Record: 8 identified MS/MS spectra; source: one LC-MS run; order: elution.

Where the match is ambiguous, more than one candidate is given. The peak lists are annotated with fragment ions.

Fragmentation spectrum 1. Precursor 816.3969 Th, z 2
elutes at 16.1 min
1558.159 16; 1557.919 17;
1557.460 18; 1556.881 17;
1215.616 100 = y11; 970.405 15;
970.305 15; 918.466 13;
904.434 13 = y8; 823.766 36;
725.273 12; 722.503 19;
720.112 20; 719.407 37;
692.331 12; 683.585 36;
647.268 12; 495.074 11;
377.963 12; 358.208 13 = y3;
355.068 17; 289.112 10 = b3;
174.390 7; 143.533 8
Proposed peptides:
1. SNSQPTITNTETPNK | fairly high
Precursor error: -0.4 ppm

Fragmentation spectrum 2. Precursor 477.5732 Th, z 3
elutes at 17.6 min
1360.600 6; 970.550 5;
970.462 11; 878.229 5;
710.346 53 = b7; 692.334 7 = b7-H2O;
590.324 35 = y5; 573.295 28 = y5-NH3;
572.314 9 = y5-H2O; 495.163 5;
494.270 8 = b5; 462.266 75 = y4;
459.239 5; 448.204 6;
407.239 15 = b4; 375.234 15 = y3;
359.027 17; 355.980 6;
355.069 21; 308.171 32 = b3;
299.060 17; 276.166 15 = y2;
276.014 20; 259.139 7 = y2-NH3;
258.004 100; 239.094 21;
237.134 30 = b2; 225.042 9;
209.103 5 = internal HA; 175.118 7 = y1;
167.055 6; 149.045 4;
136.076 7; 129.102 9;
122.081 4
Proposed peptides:
1. VHAVSTDMQSVTR | high
Precursor error: -0.4 ppm

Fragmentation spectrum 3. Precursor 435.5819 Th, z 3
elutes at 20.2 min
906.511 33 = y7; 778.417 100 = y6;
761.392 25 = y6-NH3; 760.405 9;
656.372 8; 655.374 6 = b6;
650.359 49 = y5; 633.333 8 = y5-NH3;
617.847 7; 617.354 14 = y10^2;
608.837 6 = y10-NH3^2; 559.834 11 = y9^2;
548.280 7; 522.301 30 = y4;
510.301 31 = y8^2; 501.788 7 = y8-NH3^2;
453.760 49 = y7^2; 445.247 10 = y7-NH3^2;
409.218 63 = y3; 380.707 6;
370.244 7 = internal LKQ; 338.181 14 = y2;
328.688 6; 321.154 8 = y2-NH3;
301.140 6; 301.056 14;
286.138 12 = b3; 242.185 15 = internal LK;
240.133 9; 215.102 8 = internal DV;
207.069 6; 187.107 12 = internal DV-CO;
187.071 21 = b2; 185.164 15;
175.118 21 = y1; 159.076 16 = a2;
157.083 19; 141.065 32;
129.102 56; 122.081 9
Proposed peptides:
1. ADVLKQQIAYR | high
Precursor error: -0.7 ppm

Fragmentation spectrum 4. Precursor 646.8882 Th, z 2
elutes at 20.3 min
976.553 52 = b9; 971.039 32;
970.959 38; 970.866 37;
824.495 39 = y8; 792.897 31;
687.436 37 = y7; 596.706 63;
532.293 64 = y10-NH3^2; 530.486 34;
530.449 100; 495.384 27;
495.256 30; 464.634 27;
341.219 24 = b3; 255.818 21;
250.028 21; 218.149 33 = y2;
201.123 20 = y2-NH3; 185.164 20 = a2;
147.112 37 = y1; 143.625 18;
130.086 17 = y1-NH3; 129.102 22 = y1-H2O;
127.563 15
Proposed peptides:
1. VLQQHSVLAVAK | high
Precursor error: +0.5 ppm

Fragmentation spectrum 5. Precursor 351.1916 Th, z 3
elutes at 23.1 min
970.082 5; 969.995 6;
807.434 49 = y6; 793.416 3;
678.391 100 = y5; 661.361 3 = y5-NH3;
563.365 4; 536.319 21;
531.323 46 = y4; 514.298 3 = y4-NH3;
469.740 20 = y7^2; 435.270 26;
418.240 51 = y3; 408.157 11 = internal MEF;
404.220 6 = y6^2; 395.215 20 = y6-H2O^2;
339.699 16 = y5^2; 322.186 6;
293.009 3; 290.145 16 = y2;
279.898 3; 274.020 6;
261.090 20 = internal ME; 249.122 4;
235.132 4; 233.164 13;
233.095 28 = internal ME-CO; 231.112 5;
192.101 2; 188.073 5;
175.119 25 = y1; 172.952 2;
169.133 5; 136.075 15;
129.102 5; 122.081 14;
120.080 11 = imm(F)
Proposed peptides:
1. IMEFIKDR | high
Precursor error: -0.2 ppm

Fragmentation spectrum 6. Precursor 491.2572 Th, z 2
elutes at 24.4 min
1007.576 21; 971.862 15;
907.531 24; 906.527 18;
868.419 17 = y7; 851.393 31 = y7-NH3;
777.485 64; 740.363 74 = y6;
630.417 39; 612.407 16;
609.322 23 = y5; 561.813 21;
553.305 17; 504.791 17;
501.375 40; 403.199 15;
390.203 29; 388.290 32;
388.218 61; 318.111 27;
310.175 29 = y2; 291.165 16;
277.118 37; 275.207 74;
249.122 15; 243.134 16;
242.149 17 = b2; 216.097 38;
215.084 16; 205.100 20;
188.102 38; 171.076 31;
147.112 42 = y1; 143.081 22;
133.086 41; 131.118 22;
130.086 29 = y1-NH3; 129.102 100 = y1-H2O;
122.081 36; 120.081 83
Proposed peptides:
1. IQMADLYK | high
Precursor error: -0.3 ppm
Probable second peptide in the scan: NTMNTEFELIKK/3 at m/z 489.92, with b2 216.097, y2 275.207, y3 388.290, y4 501.375, y5 630.417, y6 777.485, y7 906.527, y8 1007.576

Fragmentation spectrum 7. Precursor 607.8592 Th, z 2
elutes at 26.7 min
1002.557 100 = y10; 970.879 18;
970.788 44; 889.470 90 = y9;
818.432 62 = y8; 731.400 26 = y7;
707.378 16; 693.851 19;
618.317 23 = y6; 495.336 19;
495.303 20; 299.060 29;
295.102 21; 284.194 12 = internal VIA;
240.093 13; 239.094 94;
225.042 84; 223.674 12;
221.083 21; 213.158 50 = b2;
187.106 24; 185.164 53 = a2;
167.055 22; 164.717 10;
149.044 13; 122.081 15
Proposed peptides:
1. IVIASIAETAAR | fairly high
Precursor error: +0.7 ppm

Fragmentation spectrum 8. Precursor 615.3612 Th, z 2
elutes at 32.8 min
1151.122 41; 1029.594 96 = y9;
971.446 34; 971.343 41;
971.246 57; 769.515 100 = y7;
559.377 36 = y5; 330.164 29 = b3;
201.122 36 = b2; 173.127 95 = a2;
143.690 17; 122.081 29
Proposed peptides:
1. TVEMPIISIVK | fairly high
Precursor error: -1.8 ppm

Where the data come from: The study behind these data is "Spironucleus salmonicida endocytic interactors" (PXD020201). In terms of species, the sample is from Spironucleus salmonicida. The study looks at the endocytic system of Giardia lamblia and related metamonads, including clathrin heavy chain (CHC) and light chain across lineages. For Spironucleus salmonicida, HA-tagged CHC interactors were identified by native (non-cross-linked) co-immunoprecipitation, with co-IPs from non-transgenic wild-type parasites as controls. Sample details: extract: native anti-HA co-immunoprecipitation eluate. Proteins were cut into peptides with trypsin. The measurements were made on Orbitrap Fusion Lumos.